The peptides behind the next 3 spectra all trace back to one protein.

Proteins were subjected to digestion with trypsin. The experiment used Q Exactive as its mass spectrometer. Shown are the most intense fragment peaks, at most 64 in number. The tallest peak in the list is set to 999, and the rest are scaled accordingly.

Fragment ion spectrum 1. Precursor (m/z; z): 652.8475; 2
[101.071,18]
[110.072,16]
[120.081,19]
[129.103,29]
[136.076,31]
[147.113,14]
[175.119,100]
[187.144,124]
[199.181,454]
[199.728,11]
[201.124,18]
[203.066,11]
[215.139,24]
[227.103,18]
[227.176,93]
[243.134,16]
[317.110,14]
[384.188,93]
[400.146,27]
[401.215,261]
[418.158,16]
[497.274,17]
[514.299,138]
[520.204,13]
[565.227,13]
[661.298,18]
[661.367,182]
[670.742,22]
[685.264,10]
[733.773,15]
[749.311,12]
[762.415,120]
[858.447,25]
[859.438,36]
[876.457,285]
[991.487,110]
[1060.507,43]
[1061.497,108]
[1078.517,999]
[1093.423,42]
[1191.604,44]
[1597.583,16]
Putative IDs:
1. LISDNTFLPER: near certain
Ion assignments:
[101.071,18] "none"
[110.072,16] "none"
[120.081,19] "imm(F)"
[129.103,29] "none"
[136.076,31] "none"
[147.113,14] "none"
[175.119,100] "y1"
[187.144,124] "none"
[199.181,454] "a2"
[199.728,11] "none"
[201.124,18] "int. IS"
[203.066,11] "int. SD"
[215.139,24] "none"
[227.103,18] "int. PE"
[227.176,93] "b2"
[243.134,16] "none"
[317.110,14] "int. SDN"
[384.188,93] "y3-NH3"
[400.146,27] "none"
[401.215,261] "y3"
[418.158,16] "int. SDNT"
[497.274,17] "y4-NH3"
[514.299,138] "y4"
[520.204,13] "none"
[565.227,13] "none"
[661.298,18] "none"
[661.367,182] "y5"
[670.742,22] "none"
[685.264,10] "none"
[733.773,15] "none"
[749.311,12] "none"
[762.415,120] "y6"
[858.447,25] "y7-H2O"
[859.438,36] "y7-NH3"
[876.457,285] "y7"
[991.487,110] "y8"
[1060.507,43] "y9-H2O"
[1061.497,108] "y9-NH3"
[1078.517,999] "y9"
[1093.423,42] "none"
[1191.604,44] "y10"
[1597.583,16] "none"

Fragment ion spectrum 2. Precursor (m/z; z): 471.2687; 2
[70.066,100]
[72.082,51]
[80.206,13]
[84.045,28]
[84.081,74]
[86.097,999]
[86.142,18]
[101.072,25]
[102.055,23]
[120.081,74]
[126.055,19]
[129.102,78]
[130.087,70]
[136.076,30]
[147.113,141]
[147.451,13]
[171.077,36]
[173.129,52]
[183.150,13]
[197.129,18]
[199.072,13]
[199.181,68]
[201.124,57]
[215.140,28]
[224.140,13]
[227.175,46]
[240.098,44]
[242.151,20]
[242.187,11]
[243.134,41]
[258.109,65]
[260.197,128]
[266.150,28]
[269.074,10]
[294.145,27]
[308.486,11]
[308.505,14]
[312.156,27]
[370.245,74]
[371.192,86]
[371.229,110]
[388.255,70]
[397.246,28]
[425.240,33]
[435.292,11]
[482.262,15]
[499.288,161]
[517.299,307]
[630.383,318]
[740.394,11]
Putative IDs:
1. [Gln->pyro-Glu]-QSLLEQLK: near certain
Ion assignments:
[70.066,100] "none"
[72.082,51] "none"
[80.206,13] "none"
[84.045,28] "a1"
[84.081,74] "imm(K-NH3)"
[86.097,999] "imm(L/I)"
[86.142,18] "none"
[101.072,25] "imm(Q)"
[102.055,23] "imm(E)"
[120.081,74] "none"
[126.055,19] "none"
[129.102,78] "y1-H2O"
[130.087,70] "y1-NH3"
[136.076,30] "none"
[147.113,141] "y1"
[147.451,13] "none"
[171.077,36] "a2"
[173.129,52] "int. SL-CO"
[183.150,13] "none"
[197.129,18] "none"
[199.072,13] "b2"
[199.181,68] "int. LL-CO"
[201.124,57] "int. SL"
[215.140,28] "int. LE-CO"
[224.140,13] "none"
[227.175,46] "int. LL"
[240.098,44] "int. EQ-H2O"
[242.151,20] "int. QL"
[242.187,11] "y2-H2O"
[243.134,41] "int. LE"
[258.109,65] "int. EQ"
[260.197,128] "y2"
[266.150,28] "none"
[269.074,10] "none"
[294.145,27] "b3-H2O"
[308.486,11] "none"
[308.505,14] "none"
[312.156,27] "b3"
[370.245,74] "y3-H2O"
[371.192,86] "int. LEQ"
[371.229,110] "y3-NH3"
[388.255,70] "y3"
[397.246,28] "a4"
[425.240,33] "b4"
[435.292,11] "none"
[482.262,15] "none"
[499.288,161] "y4-H2O"
[517.299,307] "y4"
[630.383,318] "y5"
[740.394,11] "none"

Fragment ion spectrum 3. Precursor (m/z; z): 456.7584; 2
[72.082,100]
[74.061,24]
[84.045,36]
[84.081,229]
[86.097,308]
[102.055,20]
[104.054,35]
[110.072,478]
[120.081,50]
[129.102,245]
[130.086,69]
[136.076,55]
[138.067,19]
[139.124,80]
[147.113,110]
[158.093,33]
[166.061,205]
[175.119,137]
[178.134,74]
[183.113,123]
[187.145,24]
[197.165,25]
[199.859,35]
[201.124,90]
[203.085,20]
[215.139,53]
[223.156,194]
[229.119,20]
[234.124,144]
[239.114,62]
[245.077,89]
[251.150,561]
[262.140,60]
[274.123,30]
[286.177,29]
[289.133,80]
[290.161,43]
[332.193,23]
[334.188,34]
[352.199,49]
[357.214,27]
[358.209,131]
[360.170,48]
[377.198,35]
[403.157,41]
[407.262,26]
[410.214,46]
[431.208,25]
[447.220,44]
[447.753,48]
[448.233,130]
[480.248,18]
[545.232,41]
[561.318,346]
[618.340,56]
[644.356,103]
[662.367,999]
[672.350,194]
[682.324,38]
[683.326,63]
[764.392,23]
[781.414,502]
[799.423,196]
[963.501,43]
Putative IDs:
1. LHTIAAMR: near certain
Ion assignments:
[72.082,100] "none"
[74.061,24] "imm(T)"
[84.045,36] "none"
[84.081,229] "none"
[86.097,308] "imm(L/I)"
[102.055,20] "none"
[104.054,35] "imm(M)"
[110.072,478] "imm(H)"
[120.081,50] "none"
[129.102,245] "none"
[130.086,69] "none"
[136.076,55] "none"
[138.067,19] "none"
[139.124,80] "none"
[147.113,110] "none"
[158.093,33] "y1-NH3"
[166.061,205] "none"
[175.119,137] "y1"
[178.134,74] "none"
[183.113,123] "none"
[187.145,24] "int. TI-CO"
[197.165,25] "none"
[199.859,35] "none"
[201.124,90] "none"
[203.085,20] "int. AM"
[215.139,53] "int. TI"
[223.156,194] "a2"
[229.119,20] "none"
[234.124,144] "none"
[239.114,62] "int. HT"
[245.077,89] "none"
[251.150,561] "b2"
[262.140,60] "none"
[274.123,30] "int. AAM"
[286.177,29] "int. TIA"
[289.133,80] "y2-NH3"
[290.161,43] "none"
[332.193,23] "none"
[334.188,34] "b3-H2O"
[352.199,49] "b3"
[357.214,27] "int. TIAA"
[358.209,131] "none"
[360.170,48] "y3-NH3"
[377.198,35] "y3"
[403.157,41] "none"
[407.262,26] "none"
[410.214,46] "none"
[431.208,25] "y4-NH3"
[447.220,44] "none"
[447.753,48] "parent-H2O++"
[448.233,130] "y4"
[480.248,18] "none"
[545.232,41] "none"
[561.318,346] "y5"
[618.340,56] "none"
[644.356,103] "y6-H2O"
[662.367,999] "y6"
[672.350,194] "none"
[682.324,38] "none"
[683.326,63] "none"
[764.392,23] "none"
[781.414,502] "y7-H2O"
[799.423,196] "y7"
[963.501,43] "none"

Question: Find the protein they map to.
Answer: Uncharacterized protein (FUT82_10905, A0A0B7GVF9, Treponema phagedenis).

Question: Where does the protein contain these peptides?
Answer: LISDNTFLPER (33-43), QSLLEQLK (238-245), LHTIAAMR (308-315).

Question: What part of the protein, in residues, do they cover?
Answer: In residues: 27 of 394, or 7%.